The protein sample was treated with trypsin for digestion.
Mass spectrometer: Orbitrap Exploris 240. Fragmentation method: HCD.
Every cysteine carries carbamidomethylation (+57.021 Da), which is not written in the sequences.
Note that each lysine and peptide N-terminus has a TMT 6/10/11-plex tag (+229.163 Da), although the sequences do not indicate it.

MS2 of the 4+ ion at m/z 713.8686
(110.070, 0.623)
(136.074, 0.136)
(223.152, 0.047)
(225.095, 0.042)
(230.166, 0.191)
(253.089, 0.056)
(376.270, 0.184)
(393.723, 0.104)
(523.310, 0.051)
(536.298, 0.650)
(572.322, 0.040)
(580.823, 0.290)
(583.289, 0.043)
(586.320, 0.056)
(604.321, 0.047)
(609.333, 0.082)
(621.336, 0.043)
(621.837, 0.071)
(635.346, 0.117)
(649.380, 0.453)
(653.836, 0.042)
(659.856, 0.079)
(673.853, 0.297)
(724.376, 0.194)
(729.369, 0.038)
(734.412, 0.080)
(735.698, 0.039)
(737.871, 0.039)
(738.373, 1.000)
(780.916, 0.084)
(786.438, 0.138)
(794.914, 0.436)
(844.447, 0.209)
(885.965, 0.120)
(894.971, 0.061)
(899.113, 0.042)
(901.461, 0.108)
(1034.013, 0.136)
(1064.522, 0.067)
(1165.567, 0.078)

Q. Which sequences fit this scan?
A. SLKEEDGEEIVTYDHLCK
Match probability: 0.99
Lower-ranked matches: none in contention

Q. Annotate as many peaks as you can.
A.
738.373 b9^2
536.298 y2
110.070 imm(H)
649.380 y3
794.914 b10^2
673.853 b8^2
580.823 b6^2
844.447 b11^2
230.166 intact tag
376.270 y1
786.438 y4
136.074 imm(Y)
1034.013 b14^2
885.965 b12-18^2
901.461 y5
393.723 y4^2
609.333 b7^2
1165.567 y7
1064.522 y6
894.971 b12^2
253.089 internal-DH
523.310 b5^2
583.289 y7^2
225.095 internal-DH-28
729.369 b9-18^2

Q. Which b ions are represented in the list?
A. b5, b6, b7, b8, b9, b10, b11, b12 and b14.